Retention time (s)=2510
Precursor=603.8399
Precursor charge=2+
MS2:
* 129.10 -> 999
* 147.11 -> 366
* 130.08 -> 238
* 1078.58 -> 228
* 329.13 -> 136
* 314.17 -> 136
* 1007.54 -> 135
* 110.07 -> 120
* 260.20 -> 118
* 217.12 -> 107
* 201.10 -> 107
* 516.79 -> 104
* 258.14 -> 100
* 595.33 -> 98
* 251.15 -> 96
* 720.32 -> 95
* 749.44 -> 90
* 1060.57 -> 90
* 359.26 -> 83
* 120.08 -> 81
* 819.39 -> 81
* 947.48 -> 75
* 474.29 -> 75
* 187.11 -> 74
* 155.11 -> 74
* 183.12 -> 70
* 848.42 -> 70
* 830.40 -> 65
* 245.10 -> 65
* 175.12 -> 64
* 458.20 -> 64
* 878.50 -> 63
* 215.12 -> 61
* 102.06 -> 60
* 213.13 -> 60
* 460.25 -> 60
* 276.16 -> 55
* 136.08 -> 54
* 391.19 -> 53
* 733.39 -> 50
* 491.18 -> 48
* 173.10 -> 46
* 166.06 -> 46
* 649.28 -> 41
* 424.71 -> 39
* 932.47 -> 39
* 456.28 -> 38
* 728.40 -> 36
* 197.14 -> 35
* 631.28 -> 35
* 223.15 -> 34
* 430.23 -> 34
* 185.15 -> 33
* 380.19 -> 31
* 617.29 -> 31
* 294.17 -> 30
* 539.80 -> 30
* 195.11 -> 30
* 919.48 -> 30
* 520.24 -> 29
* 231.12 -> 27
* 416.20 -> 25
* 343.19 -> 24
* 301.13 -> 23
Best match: KAEEFKDVLK
Conf.: near certain, 99%
Formula: C55H91N13O17
Calculated monoisotopic mass: 1205.6656 Da
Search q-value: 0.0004
Source protein: Aspartate ammonia-lyase (aspA, A0A5T2CP69)
Protein positions: 174-183
Order not fixed by the main ion series: E4-K6
What each peak is: 147.11 = y1, 260.20 = y2, 474.29 = y4, 878.50 = y7, 1007.54 = y8, 1078.58 = y9, 539.80 = y9^2+, 733.39 = b6, 848.42 = b7, 424.71 = b7^2+, 947.48 = b8, 1060.57 = b9, 129.10 = y1-H2O, 130.08 = y1-NH3, 456.28 = y4-H2O, 830.40 = b7-H2O, 416.20 = b7-NH3^2+, 919.48 = a8, 595.33 = precursor-NH3^2+, 520.24 = int EFKD, 120.08 = imm F

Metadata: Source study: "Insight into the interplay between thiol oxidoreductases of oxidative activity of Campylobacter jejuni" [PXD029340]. In terms of species, the sample is from Campylobacter jejuni subsp. jejuni 81116. Periplasmic extracts (TSE osmotic shock), TCA precipitation, TCEP reduction, MMTS blocking, trypsin digestion, Oasis SPE; nanoAcquity UPLC BEH C18 (160 min ACN gradient) coupled to Q Exactive; pooled samples also measured in three m/z ranges. Recorded for this sample: strain: 81116; genome: CP000814; material: cells; extract: periplasmic proteins (osmotic shock, TCA precipitation); medium: BHI with 5% fetal bovine serum; time: 16-18 h; setting: microaerobic, 37 °C. Enzyme used for proteolysis: trypsin. Note that the instrument was Q Exactive.